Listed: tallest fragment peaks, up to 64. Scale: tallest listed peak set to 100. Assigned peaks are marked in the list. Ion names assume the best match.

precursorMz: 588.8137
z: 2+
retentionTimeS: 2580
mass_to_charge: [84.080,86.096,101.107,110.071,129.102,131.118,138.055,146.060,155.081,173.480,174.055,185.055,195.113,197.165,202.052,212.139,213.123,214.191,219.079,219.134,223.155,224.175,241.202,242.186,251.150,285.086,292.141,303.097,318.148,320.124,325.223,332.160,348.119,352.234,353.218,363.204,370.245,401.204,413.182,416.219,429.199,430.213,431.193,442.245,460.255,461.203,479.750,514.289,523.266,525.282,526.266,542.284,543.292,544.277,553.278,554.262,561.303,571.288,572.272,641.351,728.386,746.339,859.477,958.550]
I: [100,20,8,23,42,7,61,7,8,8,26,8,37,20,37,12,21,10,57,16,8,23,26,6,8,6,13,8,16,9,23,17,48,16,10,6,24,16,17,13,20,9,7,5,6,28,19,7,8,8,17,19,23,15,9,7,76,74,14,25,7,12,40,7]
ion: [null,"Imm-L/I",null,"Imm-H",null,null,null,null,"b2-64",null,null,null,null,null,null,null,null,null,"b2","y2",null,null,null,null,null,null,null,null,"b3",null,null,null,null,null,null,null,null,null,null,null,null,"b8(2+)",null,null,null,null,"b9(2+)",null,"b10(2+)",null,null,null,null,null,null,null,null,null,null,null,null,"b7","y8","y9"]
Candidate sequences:
#1 AM(ox)VPGHHIVSI (very high, 99%)
Precursor mass error: +0.6 ppm | Matched intensity: 18% | From protein: N-alpha-acetyltransferase 38, NatC auxiliary subunit (NAA38, Q9BRA0) | Residues: 102-112 | Observed mass: 1175.613 Da | Order not fixed by the main ion series: A1-M2, P4-H7

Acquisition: Sample from Homo sapiens. Sample details: run type: fraction series; strain: SK-N-MC expressing HLA-A*02:01; material: cells; health: Ewing sarcoma; treatment: interferon gamma; dose: 100 IU/mL; time: 24 h; extract: HLA class I peptides (bb7.2 immunoprecipitation); fraction: 9. No enzymatic digestion preceded the measurement of these peptides. Fragmentation was carried out by HCD, with Orbitrap Fusion as the instrument.